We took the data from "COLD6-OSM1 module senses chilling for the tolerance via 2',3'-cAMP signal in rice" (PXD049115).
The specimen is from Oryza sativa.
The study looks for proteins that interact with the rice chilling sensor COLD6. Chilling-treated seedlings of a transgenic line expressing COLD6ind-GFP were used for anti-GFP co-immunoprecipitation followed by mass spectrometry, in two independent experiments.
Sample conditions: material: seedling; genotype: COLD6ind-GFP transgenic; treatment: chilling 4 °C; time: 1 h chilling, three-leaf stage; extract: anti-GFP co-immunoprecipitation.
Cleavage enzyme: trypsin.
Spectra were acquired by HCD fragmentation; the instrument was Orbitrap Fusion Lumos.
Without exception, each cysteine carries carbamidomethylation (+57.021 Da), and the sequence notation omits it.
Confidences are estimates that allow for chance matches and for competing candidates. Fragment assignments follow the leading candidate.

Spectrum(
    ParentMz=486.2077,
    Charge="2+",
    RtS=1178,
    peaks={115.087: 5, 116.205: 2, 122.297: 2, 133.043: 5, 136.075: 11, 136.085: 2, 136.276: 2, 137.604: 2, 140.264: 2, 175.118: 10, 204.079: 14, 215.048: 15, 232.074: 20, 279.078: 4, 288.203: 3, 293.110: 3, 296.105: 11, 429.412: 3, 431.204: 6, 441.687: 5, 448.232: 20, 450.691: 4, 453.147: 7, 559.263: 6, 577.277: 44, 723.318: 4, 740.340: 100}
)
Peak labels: 133.043 = immonium C(cam), 136.075 = immonium Y, 175.118 = y1, 204.079 = a2, 232.074 = b2, 288.203 = y2, 293.110 = internal YE, 431.204 = y3-NH3, 441.687 = y6-H2O++, 448.232 = y3, 450.691 = y6++, 559.263 = y4-H2O, 577.277 = y4, 723.318 = y5-NH3, 740.340 = y5
Ranking:
  ACYECLR	secure
PTMs: only the fixed ones; Formula: C39H62N12O13S2; Monoisotopic mass: 970.4001 Da; Intensity explained: 82%; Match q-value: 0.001; Neutral mass: 970.401 Da; Stretches of unproven order: none